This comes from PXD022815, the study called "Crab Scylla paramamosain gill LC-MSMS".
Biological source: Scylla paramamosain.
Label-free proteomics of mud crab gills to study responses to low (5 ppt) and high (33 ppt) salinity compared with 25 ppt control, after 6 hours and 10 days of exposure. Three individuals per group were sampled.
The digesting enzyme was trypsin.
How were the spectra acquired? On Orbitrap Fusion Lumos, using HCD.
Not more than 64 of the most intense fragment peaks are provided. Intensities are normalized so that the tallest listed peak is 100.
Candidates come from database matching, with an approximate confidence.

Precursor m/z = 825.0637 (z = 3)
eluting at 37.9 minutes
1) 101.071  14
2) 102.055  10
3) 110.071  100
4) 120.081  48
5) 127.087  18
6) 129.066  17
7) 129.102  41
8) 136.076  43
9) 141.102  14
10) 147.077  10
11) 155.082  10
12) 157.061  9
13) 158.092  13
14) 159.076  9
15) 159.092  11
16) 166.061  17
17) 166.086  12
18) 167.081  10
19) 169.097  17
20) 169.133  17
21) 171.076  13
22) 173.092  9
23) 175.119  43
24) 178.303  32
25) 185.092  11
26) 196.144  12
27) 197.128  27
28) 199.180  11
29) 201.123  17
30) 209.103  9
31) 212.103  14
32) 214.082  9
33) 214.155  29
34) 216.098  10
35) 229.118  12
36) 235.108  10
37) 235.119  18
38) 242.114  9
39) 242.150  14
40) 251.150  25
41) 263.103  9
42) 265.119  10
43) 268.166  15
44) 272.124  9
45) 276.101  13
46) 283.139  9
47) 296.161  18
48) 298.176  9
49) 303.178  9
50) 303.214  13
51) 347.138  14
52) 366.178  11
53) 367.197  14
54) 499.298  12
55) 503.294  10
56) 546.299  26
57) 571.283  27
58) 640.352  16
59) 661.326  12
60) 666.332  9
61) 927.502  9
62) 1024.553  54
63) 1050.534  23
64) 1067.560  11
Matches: unassigned
Neutral mass: 2472.169 Da